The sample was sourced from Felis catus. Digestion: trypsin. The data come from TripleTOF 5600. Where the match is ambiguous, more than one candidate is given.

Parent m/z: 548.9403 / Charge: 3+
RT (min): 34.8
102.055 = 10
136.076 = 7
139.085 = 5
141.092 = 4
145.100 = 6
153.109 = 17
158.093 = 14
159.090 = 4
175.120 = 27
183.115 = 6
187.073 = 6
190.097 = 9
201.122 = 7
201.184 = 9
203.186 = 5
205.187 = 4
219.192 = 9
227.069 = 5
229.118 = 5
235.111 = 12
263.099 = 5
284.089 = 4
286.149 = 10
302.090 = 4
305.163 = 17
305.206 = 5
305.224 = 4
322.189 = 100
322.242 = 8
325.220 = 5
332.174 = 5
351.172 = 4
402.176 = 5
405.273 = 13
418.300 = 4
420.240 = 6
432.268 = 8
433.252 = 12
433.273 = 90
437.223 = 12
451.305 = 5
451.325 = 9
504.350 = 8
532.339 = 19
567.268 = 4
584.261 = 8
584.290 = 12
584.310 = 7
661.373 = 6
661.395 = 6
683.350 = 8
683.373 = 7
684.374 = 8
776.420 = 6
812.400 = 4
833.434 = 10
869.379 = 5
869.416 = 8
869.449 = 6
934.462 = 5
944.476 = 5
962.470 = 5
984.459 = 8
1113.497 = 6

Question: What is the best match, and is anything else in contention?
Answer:
#1 [+304.2054]-QVEDGEVFDFR (very high)

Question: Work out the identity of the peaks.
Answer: 102.055 (immonium E) | 158.093 (y1-NH3+) | 175.120 (y1+) | 187.073 (int. GE) | 201.122 (int. VE-CO) | 229.118 (int. VE) | 305.163 (y2-NH3+) | 322.189 (y2+) | 405.273 (a1+) | 433.273 (b1+) | 437.223 (y3+) | 504.350 (a2+) | 532.339 (b2+) | 584.290 (y4+) | 661.373 (b3+) | 683.350 (y5+) | 776.420 (b4+) | 812.400 (y6+) | 833.434 (b5+) | 869.416 (y7+) | 944.476 (b6-H2O+) | 962.470 (b6+) | 984.459 (y8+) | 1113.497 (y9+)

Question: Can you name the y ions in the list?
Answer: y1, y2, y3, y4, y5, y6, y7, y8 and y9.

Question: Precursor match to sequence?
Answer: m/z (calc) = 548.9439; error = -6.5 ppm.

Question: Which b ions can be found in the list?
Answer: b1, b2, b3, b4, b5 and b6.

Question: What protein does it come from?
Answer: Nck-associated protein 1 (NCKAP1, A0ABI7Z1X5), residues 480 to 490.